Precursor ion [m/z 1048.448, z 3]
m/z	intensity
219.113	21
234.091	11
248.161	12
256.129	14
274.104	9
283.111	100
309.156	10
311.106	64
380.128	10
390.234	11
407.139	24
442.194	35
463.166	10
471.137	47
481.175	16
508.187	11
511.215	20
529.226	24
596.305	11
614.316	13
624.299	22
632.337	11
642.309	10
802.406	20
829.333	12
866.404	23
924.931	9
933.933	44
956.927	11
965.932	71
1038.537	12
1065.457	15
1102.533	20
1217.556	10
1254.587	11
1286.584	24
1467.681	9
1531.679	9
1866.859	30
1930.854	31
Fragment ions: y2 = 248.161, y4 = 390.234, y7 = 632.337, y9 = 866.404, y11 = 1102.533, y12 = 1217.556, y15 = 1531.679, y19 = 1930.854, y19^2 = 965.932, y26^2 = 1286.584, b2 = 311.106, b3 = 471.137, y9-CH4SO = 802.406, y11-CH4SO = 1038.537, y15-CH4SO = 1467.681, y19-CH4SO = 1866.859, y19-CH4SO^2 = 933.933, y19-H2O^2 = 956.927, y26-CH4SO^2 = 1254.587, b3-CH4SO = 407.139, b4-CH4SO = 508.187, a2 = 283.111, int PAS = 256.129, int SAD = 274.104, int PASAD = 442.194, int PASADS = 529.226
Ranked matches:
1. M[+15.9949]YC[+57.0215]TPASADSIPSSQGQEDHVSM[+15.9949]GANAATK	strong
Modified residues: oxidation on M1, carbamidomethylation on C3 and oxidation on M23 | Theoretical neutral mass: 3142.3278 Da | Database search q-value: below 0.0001 | Measured neutral mass: 3142.322 Da

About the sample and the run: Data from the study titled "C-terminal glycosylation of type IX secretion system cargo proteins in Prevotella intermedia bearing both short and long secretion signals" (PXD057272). Source species: Prevotella intermedia ATCC 25611 = DSM 20706. Conditions of this sample: strain: ATCC 25611; medium: brain-heart infusion and tryptic soy broth with hemin, vitamin K and cysteine; time: 24 h growth. The digest was prepared with trypsin. Spectra from Orbitrap Fusion Lumos.